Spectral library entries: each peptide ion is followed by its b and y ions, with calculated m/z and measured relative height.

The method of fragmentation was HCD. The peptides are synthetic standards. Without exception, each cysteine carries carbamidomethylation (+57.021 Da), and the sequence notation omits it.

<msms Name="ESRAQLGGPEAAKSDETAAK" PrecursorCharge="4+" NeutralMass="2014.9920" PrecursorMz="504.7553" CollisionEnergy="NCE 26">
<ions>
<Peak mz="147.113" intensity="5" assignment="y1"/>
<Peak mz="218.150" intensity="3" assignment="y2"/>
<Peak mz="286.643" intensity="4" assignment="b5²⁺"/>
<Peak mz="289.187" intensity="1" assignment="y3"/>
<Peak mz="343.185" intensity="2" assignment="b6²⁺"/>
<Peak mz="390.235" intensity="3" assignment="y4"/>
<Peak mz="406.538" intensity="59" assignment="y12³⁺"/>
<Peak mz="425.219" intensity="2" assignment="y8²⁺"/>
<Peak mz="425.546" intensity="16" assignment="y13³⁺"/>
<Peak mz="444.553" intensity="3" assignment="y14³⁺"/>
<Peak mz="460.738" intensity="4" assignment="y9²⁺"/>
<Peak mz="482.247" intensity="5" assignment="y15³⁺"/>
<Peak mz="496.256" intensity="19" assignment="y10²⁺"/>
<Peak mz="519.277" intensity="3" assignment="y5"/>
<Peak mz="560.778" intensity="12" assignment="y11²⁺"/>
<Peak mz="572.279" intensity="13" assignment="b5"/>
<Peak mz="600.290" intensity="1" assignment="b18³⁺"/>
<Peak mz="600.646" intensity="3" assignment="y18³⁺"/>
<Peak mz="609.304" intensity="40" assignment="y12²⁺"/>
<Peak mz="629.657" intensity="8" assignment="y19³⁺"/>
<Peak mz="634.304" intensity="1" assignment="y6"/>
<Peak mz="637.815" intensity="36" assignment="y13²⁺"/>
<Peak mz="666.326" intensity="100" assignment="y14²⁺"/>
<Peak mz="685.363" intensity="3" assignment="b6"/>
<Peak mz="721.336" intensity="6" assignment="y7"/>
<Peak mz="722.868" intensity="18" assignment="y15²⁺"/>
<Peak mz="742.384" intensity="2" assignment="b7"/>
<Peak mz="799.406" intensity="3" assignment="b8"/>
<Peak mz="849.431" intensity="2" assignment="y8"/>
<Peak mz="920.468" intensity="2" assignment="y9"/>
<Peak mz="991.505" intensity="2" assignment="y10"/>
</ions>
</msms>

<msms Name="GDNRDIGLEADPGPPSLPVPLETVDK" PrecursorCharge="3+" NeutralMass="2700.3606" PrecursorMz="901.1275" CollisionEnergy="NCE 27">
<ions>
<Peak mz="147.113" intensity="2" assignment="y1"/>
<Peak mz="262.140" intensity="4" assignment="y2"/>
<Peak mz="361.208" intensity="2" assignment="y3"/>
<Peak mz="401.221" intensity="5" assignment="y7²⁺"/>
<Peak mz="462.256" intensity="6" assignment="y4"/>
<Peak mz="485.733" intensity="2" assignment="b9²⁺"/>
<Peak mz="499.282" intensity="4" assignment="y9²⁺"/>
<Peak mz="558.227" intensity="3" assignment="b5"/>
<Peak mz="578.765" intensity="5" assignment="b11²⁺"/>
<Peak mz="591.298" intensity="2" assignment="y5"/>
<Peak mz="627.291" intensity="2" assignment="b12²⁺"/>
<Peak mz="655.802" intensity="6" assignment="b13²⁺"/>
<Peak mz="671.311" intensity="6" assignment="b6"/>
<Peak mz="696.393" intensity="100" assignment="y13²⁺"/>
<Peak mz="704.329" intensity="9" assignment="b14²⁺"/>
<Peak mz="724.903" intensity="5" assignment="y14²⁺"/>
<Peak mz="728.332" intensity="2" assignment="b7"/>
<Peak mz="752.855" intensity="2" assignment="b15²⁺"/>
<Peak mz="773.430" intensity="73" assignment="y15²⁺"/>
<Peak mz="796.371" intensity="4" assignment="b16²⁺"/>
<Peak mz="801.435" intensity="31" assignment="y7"/>
<Peak mz="830.943" intensity="6" assignment="y16²⁺"/>
<Peak mz="841.416" intensity="11" assignment="b8"/>
<Peak mz="852.913" intensity="9" assignment="b17²⁺"/>
<Peak mz="950.974" intensity="3" assignment="b19²⁺"/>
<Peak mz="970.459" intensity="8" assignment="b9"/>
<Peak mz="997.556" intensity="57" assignment="y9"/>
<Peak mz="1041.496" intensity="8" assignment="b10"/>
<Peak mz="1110.641" intensity="5" assignment="y10"/>
<Peak mz="1156.523" intensity="70" assignment="b11"/>
<Peak mz="1197.672" intensity="3" assignment="y11"/>
<Peak mz="1253.576" intensity="1" assignment="b12"/>
<Peak mz="1294.725" intensity="18" assignment="y12"/>
<Peak mz="1310.597" intensity="26" assignment="b13"/>
<Peak mz="1391.778" intensity="6" assignment="y13"/>
<Peak mz="1448.800" intensity="5" assignment="y14"/>
<Peak mz="1545.852" intensity="4" assignment="y15"/>
<Peak mz="1704.819" intensity="2" assignment="b17"/>
</ions>
</msms>

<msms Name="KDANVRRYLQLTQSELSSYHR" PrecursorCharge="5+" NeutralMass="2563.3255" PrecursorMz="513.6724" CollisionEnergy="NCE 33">
<ions>
<Peak mz="156.593" intensity="5" assignment="y2²⁺"/>
<Peak mz="175.119" intensity="57" assignment="y1"/>
<Peak mz="217.107" intensity="1" assignment="y5³⁺"/>
<Peak mz="238.124" intensity="11" assignment="y3²⁺"/>
<Peak mz="244.129" intensity="1" assignment="b2"/>
<Peak mz="281.640" intensity="20" assignment="y4²⁺"/>
<Peak mz="312.178" intensity="31" assignment="y2"/>
<Peak mz="325.156" intensity="32" assignment="y5²⁺"/>
<Peak mz="381.698" intensity="10" assignment="y6²⁺"/>
<Peak mz="415.567" intensity="4" assignment="b10³⁺"/>
<Peak mz="453.261" intensity="7" assignment="b11³⁺"/>
<Peak mz="475.241" intensity="37" assignment="y3"/>
<Peak mz="486.944" intensity="29" assignment="b12³⁺"/>
<Peak mz="489.736" intensity="2" assignment="y8²⁺"/>
<Peak mz="502.275" intensity="2" assignment="b8²⁺"/>
<Peak mz="529.630" intensity="23" assignment="b13³⁺"/>
<Peak mz="558.641" intensity="17" assignment="b14³⁺"/>
<Peak mz="558.817" intensity="3" assignment="b9²⁺"/>
<Peak mz="562.273" intensity="64" assignment="y4"/>
<Peak mz="601.655" intensity="7" assignment="b15³⁺"/>
<Peak mz="622.847" intensity="3" assignment="b10²⁺"/>
<Peak mz="639.350" intensity="2" assignment="b16³⁺"/>
<Peak mz="649.305" intensity="100" assignment="y5"/>
<Peak mz="668.360" intensity="2" assignment="b17³⁺"/>
<Peak mz="679.389" intensity="7" assignment="b11²⁺"/>
<Peak mz="729.912" intensity="17" assignment="b12²⁺"/>
<Peak mz="762.389" intensity="23" assignment="y6"/>
<Peak mz="774.409" intensity="2" assignment="y19³⁺"/>
<Peak mz="793.942" intensity="21" assignment="b13²⁺"/>
<Peak mz="837.458" intensity="12" assignment="b14²⁺"/>
<Peak mz="891.432" intensity="1" assignment="y7"/>
<Peak mz="901.979" intensity="15" assignment="b15²⁺"/>
</ions>
</msms>

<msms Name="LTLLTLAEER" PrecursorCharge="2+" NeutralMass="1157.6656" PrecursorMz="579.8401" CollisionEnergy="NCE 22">
<ions>
<Peak mz="175.119" intensity="3" assignment="y1"/>
<Peak mz="215.139" intensity="48" assignment="b2"/>
<Peak mz="304.162" intensity="8" assignment="y2"/>
<Peak mz="328.223" intensity="33" assignment="b3"/>
<Peak mz="359.690" intensity="1" assignment="y6²⁺"/>
<Peak mz="416.232" intensity="2" assignment="y7²⁺"/>
<Peak mz="433.204" intensity="18" assignment="y3"/>
<Peak mz="441.307" intensity="28" assignment="b4"/>
<Peak mz="472.774" intensity="23" assignment="y8²⁺"/>
<Peak mz="504.241" intensity="47" assignment="y4"/>
<Peak mz="523.298" intensity="6" assignment="y9²⁺"/>
<Peak mz="542.355" intensity="14" assignment="b5"/>
<Peak mz="617.325" intensity="41" assignment="y5"/>
<Peak mz="655.439" intensity="8" assignment="b6"/>
<Peak mz="718.373" intensity="100" assignment="y6"/>
<Peak mz="726.476" intensity="3" assignment="b7"/>
<Peak mz="831.457" intensity="47" assignment="y7"/>
<Peak mz="855.519" intensity="1" assignment="b8"/>
<Peak mz="944.541" intensity="46" assignment="y8"/>
<Peak mz="1045.589" intensity="8" assignment="y9"/>
</ions>
</msms>

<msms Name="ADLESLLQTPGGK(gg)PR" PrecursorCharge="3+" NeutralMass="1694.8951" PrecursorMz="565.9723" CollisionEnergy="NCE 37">
<ions>
<Peak mz="175.119" intensity="2" assignment="y1"/>
<Peak mz="187.071" intensity="9" assignment="b2"/>
<Peak mz="272.172" intensity="8" assignment="y2"/>
<Peak mz="300.155" intensity="7" assignment="b3"/>
<Peak mz="363.206" intensity="33" assignment="y6²⁺"/>
<Peak mz="413.730" intensity="2" assignment="y7²⁺"/>
<Peak mz="429.198" intensity="2" assignment="b4"/>
<Peak mz="514.310" intensity="2" assignment="y3"/>
<Peak mz="516.230" intensity="2" assignment="b5"/>
<Peak mz="571.331" intensity="8" assignment="y4"/>
<Peak mz="628.353" intensity="28" assignment="y5"/>
<Peak mz="725.405" intensity="100" assignment="y6"/>
<Peak mz="742.398" intensity="1" assignment="b7"/>
<Peak mz="826.453" intensity="22" assignment="y7"/>
<Peak mz="954.512" intensity="11" assignment="y8"/>
<Peak mz="1067.596" intensity="4" assignment="y9"/>
</ions>
</msms>

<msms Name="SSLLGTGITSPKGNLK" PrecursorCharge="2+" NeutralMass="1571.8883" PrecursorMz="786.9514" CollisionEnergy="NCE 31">
<ions>
<Peak mz="147.113" intensity="35" assignment="y1"/>
<Peak mz="175.071" intensity="10" assignment="b2"/>
<Peak mz="260.197" intensity="5" assignment="y2"/>
<Peak mz="288.155" intensity="40" assignment="b3"/>
<Peak mz="401.239" intensity="5" assignment="b4"/>
<Peak mz="431.261" intensity="10" assignment="y4"/>
<Peak mz="558.325" intensity="10" assignment="y11²⁺"/>
<Peak mz="586.835" intensity="20" assignment="y12²⁺"/>
<Peak mz="643.377" intensity="25" assignment="y13²⁺"/>
<Peak mz="656.409" intensity="45" assignment="y6"/>
<Peak mz="743.441" intensity="35" assignment="y7"/>
<Peak mz="844.489" intensity="60" assignment="y8"/>
<Peak mz="957.573" intensity="15" assignment="y9"/>
<Peak mz="1014.594" intensity="50" assignment="y10"/>
<Peak mz="1115.642" intensity="30" assignment="y11"/>
<Peak mz="1172.663" intensity="100" assignment="y12"/>
<Peak mz="1285.747" intensity="25" assignment="y13"/>
</ions>
</msms>

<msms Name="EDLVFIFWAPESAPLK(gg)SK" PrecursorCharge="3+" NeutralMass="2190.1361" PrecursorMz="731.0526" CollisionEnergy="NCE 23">
<ions>
<Peak mz="147.113" intensity="1" assignment="y1"/>
<Peak mz="234.145" intensity="4" assignment="y2"/>
<Peak mz="245.077" intensity="11" assignment="b2"/>
<Peak mz="343.713" intensity="4" assignment="y5²⁺"/>
<Peak mz="358.161" intensity="22" assignment="b3"/>
<Peak mz="457.229" intensity="13" assignment="b4"/>
<Peak mz="476.283" intensity="2" assignment="y3"/>
<Peak mz="535.796" intensity="58" assignment="y9²⁺"/>
<Peak mz="571.314" intensity="21" assignment="y10²⁺"/>
<Peak mz="604.298" intensity="7" assignment="b5"/>
<Peak mz="664.354" intensity="14" assignment="y11²⁺"/>
<Peak mz="686.420" intensity="23" assignment="y5"/>
<Peak mz="717.382" intensity="11" assignment="b6"/>
<Peak mz="737.888" intensity="60" assignment="y12²⁺"/>
<Peak mz="757.457" intensity="5" assignment="y6"/>
<Peak mz="794.430" intensity="42" assignment="y13²⁺"/>
<Peak mz="844.489" intensity="7" assignment="y7"/>
<Peak mz="864.450" intensity="7" assignment="b7"/>
<Peak mz="867.964" intensity="100" assignment="y14²⁺"/>
<Peak mz="917.499" intensity="25" assignment="y15²⁺"/>
<Peak mz="973.531" intensity="3" assignment="y8"/>
<Peak mz="974.041" intensity="10" assignment="y16²⁺"/>
<Peak mz="1031.554" intensity="3" assignment="y17²⁺"/>
<Peak mz="1050.530" intensity="4" assignment="b8"/>
<Peak mz="1070.584" intensity="58" assignment="y9"/>
<Peak mz="1121.567" intensity="8" assignment="b9"/>
<Peak mz="1141.621" intensity="12" assignment="y10"/>
<Peak mz="1327.700" intensity="3" assignment="y11"/>
<Peak mz="1474.769" intensity="1" assignment="y12"/>
</ions>
</msms>

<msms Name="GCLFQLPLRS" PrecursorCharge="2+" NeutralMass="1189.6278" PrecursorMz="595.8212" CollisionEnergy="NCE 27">
<ions>
<Peak mz="218.059" intensity="60" assignment="b2"/>
<Peak mz="262.151" intensity="6" assignment="y2"/>
<Peak mz="331.143" intensity="47" assignment="b3"/>
<Peak mz="357.219" intensity="2" assignment="y6²⁺"/>
<Peak mz="375.235" intensity="2" assignment="y3"/>
<Peak mz="430.753" intensity="3" assignment="y7²⁺"/>
<Peak mz="472.288" intensity="100" assignment="y4"/>
<Peak mz="478.212" intensity="12" assignment="b4"/>
<Peak mz="487.295" intensity="4" assignment="y8²⁺"/>
<Peak mz="543.300" intensity="4" assignment="b9²⁺"/>
<Peak mz="567.310" intensity="5" assignment="y9²⁺"/>
<Peak mz="585.372" intensity="53" assignment="y5"/>
<Peak mz="606.270" intensity="8" assignment="b5"/>
<Peak mz="713.430" intensity="73" assignment="y6"/>
<Peak mz="719.354" intensity="15" assignment="b6"/>
<Peak mz="860.499" intensity="89" assignment="y7"/>
<Peak mz="929.491" intensity="1" assignment="b8"/>
<Peak mz="973.583" intensity="45" assignment="y8"/>
</ions>
</msms>

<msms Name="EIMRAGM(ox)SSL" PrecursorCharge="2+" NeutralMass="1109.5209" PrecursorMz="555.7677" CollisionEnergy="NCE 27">
<ions>
<Peak mz="132.102" intensity="53" assignment="y1"/>
<Peak mz="219.134" intensity="58" assignment="y2"/>
<Peak mz="243.134" intensity="31" assignment="b2"/>
<Peak mz="306.166" intensity="17" assignment="y3"/>
<Peak mz="403.188" intensity="8" assignment="b7²⁺"/>
<Peak mz="446.704" intensity="8" assignment="b8²⁺"/>
<Peak mz="490.220" intensity="11" assignment="b9²⁺"/>
<Peak mz="530.276" intensity="25" assignment="b4"/>
<Peak mz="581.260" intensity="11" assignment="y6"/>
<Peak mz="601.313" intensity="8" assignment="b5"/>
<Peak mz="658.334" intensity="8" assignment="b6"/>
<Peak mz="737.361" intensity="28" assignment="y7"/>
<Peak mz="805.370" intensity="36" assignment="b7"/>
<Peak mz="868.402" intensity="100" assignment="y8"/>
<Peak mz="892.402" intensity="47" assignment="b8"/>
<Peak mz="979.434" intensity="56" assignment="b9"/>
</ions>
</msms>

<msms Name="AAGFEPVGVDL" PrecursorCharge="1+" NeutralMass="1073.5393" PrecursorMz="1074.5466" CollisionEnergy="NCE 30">
<ions>
<Peak mz="143.081" intensity="1" assignment="b2"/>
<Peak mz="200.103" intensity="7" assignment="b3"/>
<Peak mz="247.129" intensity="14" assignment="y2"/>
<Peak mz="347.171" intensity="7" assignment="b4"/>
<Peak mz="403.219" intensity="6" assignment="y4"/>
<Peak mz="476.214" intensity="17" assignment="b5"/>
<Peak mz="502.287" intensity="6" assignment="y5"/>
<Peak mz="573.267" intensity="5" assignment="b6"/>
<Peak mz="599.340" intensity="100" assignment="y6"/>
<Peak mz="672.335" intensity="10" assignment="b7"/>
<Peak mz="728.383" intensity="9" assignment="y7"/>
<Peak mz="729.357" intensity="10" assignment="b8"/>
<Peak mz="828.425" intensity="9" assignment="b9"/>
<Peak mz="943.452" intensity="2" assignment="b10"/>
</ions>
</msms>